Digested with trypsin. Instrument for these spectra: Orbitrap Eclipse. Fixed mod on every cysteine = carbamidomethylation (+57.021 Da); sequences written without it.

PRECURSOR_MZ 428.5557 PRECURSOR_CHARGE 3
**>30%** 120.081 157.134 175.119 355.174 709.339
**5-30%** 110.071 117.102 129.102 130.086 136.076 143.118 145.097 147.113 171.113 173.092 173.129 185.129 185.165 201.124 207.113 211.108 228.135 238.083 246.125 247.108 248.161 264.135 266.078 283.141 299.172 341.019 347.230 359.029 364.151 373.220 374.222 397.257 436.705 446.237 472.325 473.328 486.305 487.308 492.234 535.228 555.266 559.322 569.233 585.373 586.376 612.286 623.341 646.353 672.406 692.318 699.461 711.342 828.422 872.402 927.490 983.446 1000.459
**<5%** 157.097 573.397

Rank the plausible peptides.
IAVQYPGQHDR (99%)

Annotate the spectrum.
175.12	y1 +R
555.27	y4 +QHD
612.29	y5 +G
709.34	y6 +P
355.17	y6^2+
872.40	y7 +Y
436.71	y7^2+
1000.46	y8 +Q
185.13	b2 +IA
692.32	y6-NH3
157.13	a2
143.12	internal-AV-CO
171.11	internal-AV
228.14	internal-VQ
283.14	internal-PGQ
299.17	internal-AVQ
535.23	internal-PGQHD
110.07	imm(H)
136.08	imm(Y)